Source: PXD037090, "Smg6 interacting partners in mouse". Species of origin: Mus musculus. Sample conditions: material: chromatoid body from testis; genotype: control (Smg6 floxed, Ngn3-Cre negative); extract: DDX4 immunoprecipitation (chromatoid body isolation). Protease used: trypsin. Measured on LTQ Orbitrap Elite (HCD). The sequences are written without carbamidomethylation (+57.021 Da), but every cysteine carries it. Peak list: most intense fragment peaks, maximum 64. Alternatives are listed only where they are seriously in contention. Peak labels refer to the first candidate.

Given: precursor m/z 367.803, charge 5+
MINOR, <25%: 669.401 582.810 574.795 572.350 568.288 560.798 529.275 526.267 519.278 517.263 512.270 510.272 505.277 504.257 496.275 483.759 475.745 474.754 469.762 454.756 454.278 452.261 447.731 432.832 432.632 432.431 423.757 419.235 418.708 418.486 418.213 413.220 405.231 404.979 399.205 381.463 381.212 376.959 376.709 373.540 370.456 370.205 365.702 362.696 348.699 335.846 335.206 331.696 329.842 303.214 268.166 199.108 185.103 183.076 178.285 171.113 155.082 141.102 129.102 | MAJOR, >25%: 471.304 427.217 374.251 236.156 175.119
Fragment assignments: 175.119 y1, 303.214 y2, 374.251 y3, 471.304 y4, 236.156 y4^2, 572.350 y5, 669.401 y6, 335.206 y6^2, 519.278 b9^2, 454.278 y4-NH3, 454.756 y8-H2O^2, 183.076 b2-H2O, 452.261 b4-H2O, 510.272 b9-H2O^2, 574.795 b10-H2O^2
Proposed peptide: EAIREGRPQEPTPAKR
Confidence in the match: 90%
Elemental formula: C77H131N27O25
Share of listed intensity explained: 39%
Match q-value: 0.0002
Organism: Mus musculus
Precursor neutral mass: 1833.979 Da